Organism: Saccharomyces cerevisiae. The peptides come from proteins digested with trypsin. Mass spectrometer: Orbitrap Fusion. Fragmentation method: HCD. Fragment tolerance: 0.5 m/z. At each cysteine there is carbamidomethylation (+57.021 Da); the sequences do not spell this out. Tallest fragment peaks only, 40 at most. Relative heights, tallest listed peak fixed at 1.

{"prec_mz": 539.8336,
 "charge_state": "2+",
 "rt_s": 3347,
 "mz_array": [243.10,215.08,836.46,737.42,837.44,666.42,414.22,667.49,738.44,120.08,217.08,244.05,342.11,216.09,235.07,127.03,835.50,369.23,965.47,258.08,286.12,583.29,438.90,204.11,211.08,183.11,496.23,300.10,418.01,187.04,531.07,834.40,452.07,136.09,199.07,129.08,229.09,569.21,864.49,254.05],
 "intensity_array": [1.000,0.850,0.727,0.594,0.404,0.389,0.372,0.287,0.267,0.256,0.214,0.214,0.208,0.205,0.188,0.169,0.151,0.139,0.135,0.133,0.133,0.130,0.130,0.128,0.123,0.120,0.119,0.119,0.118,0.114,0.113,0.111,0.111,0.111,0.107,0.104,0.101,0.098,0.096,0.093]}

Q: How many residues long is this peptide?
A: Its length is 10 residues.

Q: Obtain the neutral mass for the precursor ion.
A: Take the m/z, subtract 1.00728, multiply what remains by 2, and you get 1077.653 Da.

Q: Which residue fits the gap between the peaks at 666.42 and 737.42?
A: The match is alanine (A): gap 71.00, residue mass 71.04.

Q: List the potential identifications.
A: LEVAGIELVK(+8)
Assignment confidence: high, 99%

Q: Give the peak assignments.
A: b2 243.10, a2 215.08, y8 836.46, y7 737.42, y8 M+1 837.44, y6 666.42, y7 M+1 738.44, b3 342.11, y7++ 369.23, y9 965.47, b6 583.29, y4 496.23, p-H2O++ 531.07, y2 254.05

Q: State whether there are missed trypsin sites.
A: Count: 0.

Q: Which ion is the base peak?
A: Peak at m/z 243.10, assigned b2: the first 2 residues (LE), charge 1+.